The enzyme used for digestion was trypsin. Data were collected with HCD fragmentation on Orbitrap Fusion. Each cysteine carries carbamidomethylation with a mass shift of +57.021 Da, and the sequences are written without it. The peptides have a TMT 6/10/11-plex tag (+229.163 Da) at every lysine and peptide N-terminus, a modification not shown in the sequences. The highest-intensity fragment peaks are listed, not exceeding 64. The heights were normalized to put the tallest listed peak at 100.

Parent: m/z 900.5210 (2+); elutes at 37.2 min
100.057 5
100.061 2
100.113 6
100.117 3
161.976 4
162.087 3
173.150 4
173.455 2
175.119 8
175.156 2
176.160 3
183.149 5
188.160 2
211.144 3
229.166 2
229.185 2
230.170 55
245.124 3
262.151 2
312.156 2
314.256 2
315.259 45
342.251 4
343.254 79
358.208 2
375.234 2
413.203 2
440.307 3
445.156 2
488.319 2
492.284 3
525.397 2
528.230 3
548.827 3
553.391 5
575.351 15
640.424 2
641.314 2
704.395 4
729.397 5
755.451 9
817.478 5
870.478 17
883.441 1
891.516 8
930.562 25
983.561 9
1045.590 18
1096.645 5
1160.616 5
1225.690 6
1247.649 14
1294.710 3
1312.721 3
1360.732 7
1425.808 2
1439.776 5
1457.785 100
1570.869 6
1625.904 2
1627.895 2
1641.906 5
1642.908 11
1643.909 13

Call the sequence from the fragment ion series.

The precursor ion at m/z 900.5210 carries charge 2+, so its neutral mass is 1799.027 Da.

Reading the y ions from the C-terminus, with water plus a proton (19.018) as the start:
y1 175.119: +156.101 = R
y2 262.151: +87.032 = S
y3 375.234: +113.083 = L/I
y4 488.319: +113.085 = L/I
y5 575.351: +87.032 = S
y6 704.395: +129.044 = E
y7 817.478: +113.083 = L/I
y8 930.562: +113.084 = L/I
y9 1045.590: +115.028 = D
y10 1160.616: +115.026 = D
y11 1247.649: +87.033 = S
y12 1360.732: +113.083 = L/I
y13 1457.785: +97.053 = P
Last y ion to whole peptide (MH+): 342.25 = L/I with the terminal +229.16

b series, read from the N-terminus, beginning at a proton (1.007):
b1 343.254: +342.247 = L/I with the terminal +229.16
b2 440.307: +97.053 = P
b3 553.391: +113.084 = L/I
b4 640.424: +87.033 = S
b5 755.451: +115.027 = D
b6 870.478: +115.027 = D
b7 983.561: +113.083 = L/I
b8 1096.645: +113.084 = L/I
b9 1225.690: +129.045 = E
b10 1312.721: +87.031 = S
b11 1425.808: +113.087 = L/I
Delta (MH+ - H2O - last b): 356.22 = an unread stretch

The match is LPLSDDLLESLLSR (calculated mass 1799.024 Da). Note that the steps do not separate L from I.

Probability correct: 0.99
Peak assignments:
175.12	y1+
183.15	int. PL-CO
211.14	int. PL
230.17	intact tag
245.12	y2-NH3+
262.15	y2+
315.26	a1+
343.25	b1+
358.21	y3-NH3+
375.23	y3+
413.20	int. PLSD
440.31	b2+
488.32	y4+
525.40	a3+
528.23	int. PLSDD
553.39	b3+
575.35	y5+
640.42	b4+
641.31	int. PLSDDL
704.40	y6+
729.40	y13++
755.45	b5+
817.48	y7+
870.48	b6+
891.52	precursor-H2O++
930.56	y8+
983.56	b7+
1045.59	y9+
1096.65	b8+
1160.62	y10+
1225.69	b9+
1247.65	y11+
1294.71	b10-H2O+
1312.72	b10+
1360.73	y12+
1425.81	b11+
1439.78	y13-H2O+
1457.79	y13+